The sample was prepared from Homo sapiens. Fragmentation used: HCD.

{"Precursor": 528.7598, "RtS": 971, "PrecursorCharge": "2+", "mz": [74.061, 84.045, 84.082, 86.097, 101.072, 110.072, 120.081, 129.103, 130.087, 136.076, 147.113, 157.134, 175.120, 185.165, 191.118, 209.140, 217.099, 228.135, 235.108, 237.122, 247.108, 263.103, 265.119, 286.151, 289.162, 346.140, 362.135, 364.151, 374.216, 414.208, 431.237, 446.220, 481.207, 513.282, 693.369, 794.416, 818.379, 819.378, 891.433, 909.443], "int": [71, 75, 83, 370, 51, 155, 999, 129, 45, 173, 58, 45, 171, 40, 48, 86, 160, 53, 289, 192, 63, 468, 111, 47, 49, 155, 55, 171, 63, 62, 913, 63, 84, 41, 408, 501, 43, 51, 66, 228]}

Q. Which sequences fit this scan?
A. FDTYVGAQR
Match confidence: 0.99

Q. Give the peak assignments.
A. 74.061 is T immonium | 84.045 is Q-NH3 immonium | 101.072 is Q immonium | 120.081 is F immonium | 136.076 is Y immonium | 175.120 is y1 | 228.135 is int. VGA | 235.108 is a2 | 237.122 is int. TY-CO | 247.108 is int. TY-H2O | 263.103 is b2 | 265.119 is int. TY | 286.151 is y2-NH3 | 346.140 is b3-H2O | 364.151 is b3 | 374.216 is y3 | 414.208 is y4-NH3 | 431.237 is y4 | 446.220 is y8-H2O^2 | 513.282 is y5-NH3 | 693.369 is y6 | 794.416 is y7 | 891.433 is y8-H2O | 909.443 is y8

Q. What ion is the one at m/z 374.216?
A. That peak, m/z 374.216, is y3: the last 3 residues (AQR), charge 1+.

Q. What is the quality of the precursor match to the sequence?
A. The theoretical m/z is 528.7591, which gives an error of +1.4 ppm.

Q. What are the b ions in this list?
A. b2 and b3.